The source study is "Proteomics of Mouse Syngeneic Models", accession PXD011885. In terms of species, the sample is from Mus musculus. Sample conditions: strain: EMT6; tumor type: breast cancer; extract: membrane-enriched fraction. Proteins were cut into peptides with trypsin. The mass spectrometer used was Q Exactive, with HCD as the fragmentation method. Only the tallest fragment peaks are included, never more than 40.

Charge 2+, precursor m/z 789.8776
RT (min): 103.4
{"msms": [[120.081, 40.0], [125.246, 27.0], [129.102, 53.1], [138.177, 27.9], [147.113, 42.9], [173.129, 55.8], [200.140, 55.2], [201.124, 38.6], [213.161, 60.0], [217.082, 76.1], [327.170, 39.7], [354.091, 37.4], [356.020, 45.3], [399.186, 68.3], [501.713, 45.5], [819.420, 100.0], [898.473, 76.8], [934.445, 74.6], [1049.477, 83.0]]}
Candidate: TDISLDDPNFWQK
How sure: 0.90
Lower-ranked matches: none found
Mods: none
Chemical formula: C71H103N17O24
Explained intensity: 60%
Bonds covered: 5 of 12
Residues whose order the peaks leave open: T1-D2, I3-L5, P8-Q12
Annotated peaks: [(819.42, "y6"), (1049.48, "y8"), (217.08, "b2"), (934.45, "y7"), (399.19, "b4-H2O"), (173.13, "internal-IS-CO"), (129.10, "y1-H2O"), (147.11, "y1"), (120.08, "immonium F"), (201.12, "internal-IS")]